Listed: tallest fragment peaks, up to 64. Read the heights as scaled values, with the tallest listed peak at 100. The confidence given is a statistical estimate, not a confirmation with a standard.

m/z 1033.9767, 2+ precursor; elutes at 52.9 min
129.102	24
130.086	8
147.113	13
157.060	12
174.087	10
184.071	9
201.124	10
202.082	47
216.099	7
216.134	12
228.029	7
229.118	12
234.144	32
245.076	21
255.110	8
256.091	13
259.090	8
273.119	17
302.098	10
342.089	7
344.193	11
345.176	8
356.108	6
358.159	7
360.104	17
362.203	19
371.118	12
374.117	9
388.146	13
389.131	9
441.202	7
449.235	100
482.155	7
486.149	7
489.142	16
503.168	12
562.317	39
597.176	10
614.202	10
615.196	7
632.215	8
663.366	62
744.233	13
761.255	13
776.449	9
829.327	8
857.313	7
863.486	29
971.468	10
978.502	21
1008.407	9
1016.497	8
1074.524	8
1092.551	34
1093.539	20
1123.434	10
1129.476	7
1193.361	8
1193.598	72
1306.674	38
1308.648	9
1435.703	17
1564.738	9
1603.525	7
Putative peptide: NSADDEELTNDSLTLSQSK, probability 99%
Theoretical neutral mass: 2065.9288 Da | Precursor mass error: +4.9 ppm | Matched intensity: 80% | Backbone bonds with an ion: 17 of 18 | Source protein: PHD finger protein 14 (PHF14, O94880) | Position in protein: 279-297 | Residues whose order the peaks leave open: N1-S2
Assigned peaks: {"129.102": "y1-H2O", "130.086": "y1-NH3", "147.113": "y1", "174.087": "a2", "184.071": "b2-H2O", "201.124": "internal SL", "202.082": "b2", "216.099": "internal TN", "216.134": "y2-H2O", "234.144": "y2", "245.076": "internal DE", "255.110": "b3-H2O", "256.091": "b3-NH3", "259.090": "internal EE", "273.119": "b3", "302.098": "internal ADD", "344.193": "y3-H2O", "345.176": "y3-NH3", "356.108": "internal DEE-H2O", "360.104": "internal DDE", "362.203": "y3", "371.118": "b4-NH3", "374.117": "internal DEE", "388.146": "b4", "389.131": "internal SADD", "449.235": "y4", "486.149": "b5-NH3", "489.142": "internal DDEE", "503.168": "b5", "562.317": "y5", "614.202": "b6-H2O", "632.215": "b6", "663.366": "y6", "744.233": "b7-NH3", "761.255": "b7", "776.449": "y7", "857.313": "b8-NH3", "863.486": "y8", "978.502": "y9", "1092.551": "y10", "1193.598": "y11", "1306.674": "y12"}

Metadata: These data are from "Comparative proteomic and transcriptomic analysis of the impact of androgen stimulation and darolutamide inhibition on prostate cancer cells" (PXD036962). The sample was prepared from Homo sapiens. Experimental condition: strain: VCaP; material: prostate cancer cell line. Digestion protease: trypsin. MS instrument: Q Exactive Plus | fragmentation: HCD.